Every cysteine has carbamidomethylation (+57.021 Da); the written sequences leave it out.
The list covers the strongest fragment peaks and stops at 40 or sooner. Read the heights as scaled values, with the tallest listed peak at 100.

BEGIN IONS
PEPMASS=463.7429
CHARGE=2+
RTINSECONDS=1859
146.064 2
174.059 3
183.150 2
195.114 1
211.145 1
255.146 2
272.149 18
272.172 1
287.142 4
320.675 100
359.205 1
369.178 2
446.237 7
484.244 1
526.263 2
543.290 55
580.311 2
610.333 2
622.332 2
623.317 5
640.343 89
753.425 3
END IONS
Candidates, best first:
1. (ac)-MIPPSSPR, probability 0.99
Modified residues: acetylation on the N-terminus
Formula: C40H67N11O12S
Theoretical neutral mass: 925.4691 Da
Mass error: +2.3 ppm
Intensity explained: 98%
Bonds covered: 6 of 7
Source protein: SH3 and cysteine-rich domain-containing protein (STAC, Q99469)
Location: 1-8
Precursor neutral mass: 925.471 Da
Peak labels: 146.064 [a1], 174.059 [b1], 183.150 [internal-IP-CO], 195.114 [internal-PP], 211.145 [internal-IP], 255.146 [y2-NH3], 272.149 [y5 2+], 272.172 [y2], 287.142 [b2], 320.675 [y6 2+], 359.205 [y3], 369.178 [internal-PPSS], 446.237 [y4], 526.263 [y5-NH3], 543.290 [y5], 622.332 [y6-H2O], 623.317 [y6-NH3], 640.343 [y6], 753.425 [y7]

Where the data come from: organism=Homo sapiens. Proteins were cut into peptides with trypsin. Note that fragmentation was by HCD.